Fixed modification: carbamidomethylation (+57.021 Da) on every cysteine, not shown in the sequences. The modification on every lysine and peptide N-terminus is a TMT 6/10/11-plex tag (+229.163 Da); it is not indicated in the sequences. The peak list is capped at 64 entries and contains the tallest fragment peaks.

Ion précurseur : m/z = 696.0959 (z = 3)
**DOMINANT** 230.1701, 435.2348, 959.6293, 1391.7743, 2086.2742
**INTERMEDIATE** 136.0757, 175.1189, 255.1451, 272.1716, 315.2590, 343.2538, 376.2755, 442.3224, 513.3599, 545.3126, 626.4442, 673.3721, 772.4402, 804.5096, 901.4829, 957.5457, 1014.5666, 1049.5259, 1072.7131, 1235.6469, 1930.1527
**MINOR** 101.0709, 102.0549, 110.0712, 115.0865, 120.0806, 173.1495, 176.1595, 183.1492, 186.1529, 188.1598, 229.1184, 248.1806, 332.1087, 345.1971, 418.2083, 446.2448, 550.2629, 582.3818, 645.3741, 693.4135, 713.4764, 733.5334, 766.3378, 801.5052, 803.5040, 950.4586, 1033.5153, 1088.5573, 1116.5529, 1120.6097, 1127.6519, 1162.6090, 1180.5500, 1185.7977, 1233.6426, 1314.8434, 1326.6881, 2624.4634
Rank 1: DTVQVELIPEKK (almost certain, 99%)
Mods: only the fixed ones
Theoretical neutral mass: 2085.2654 Da
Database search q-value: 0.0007
Protein's organism: Homo sapiens
Observed mass: 2085.266 Da
Explained peaks: imm Q at 101.0709; imm E at 102.0549; whole tag at 230.1701; b1 at 345.1971; y1 at 376.2755; b2 at 446.2448; b3 at 545.3126; a4 at 645.3741; b4 at 673.3721; y2 at 733.5334; b5 at 772.4402; b6 at 901.4829; y4 at 959.6293; b7 at 1014.5666; y5 at 1072.7131; b8 at 1127.6519; y6 at 1185.7977; y7 at 1314.8434; precursor at 2086.2742

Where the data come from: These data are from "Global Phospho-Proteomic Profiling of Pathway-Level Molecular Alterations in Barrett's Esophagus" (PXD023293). The sample analysed here came from Homo sapiens. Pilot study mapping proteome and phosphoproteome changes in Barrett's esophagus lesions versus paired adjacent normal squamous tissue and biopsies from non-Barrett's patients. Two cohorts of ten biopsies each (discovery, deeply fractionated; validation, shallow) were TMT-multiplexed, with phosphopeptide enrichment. Conditions of this sample: material: esophageal biopsy; multiplexed: Barrett's esophagus, paired adjacent normal and non-Barrett's control biopsies. Digestion: trypsin. Measurements were performed with Q Exactive HF-X as the instrument. Processing: isotope clusters collapsed and converted to charge 1; other peaks left as measured.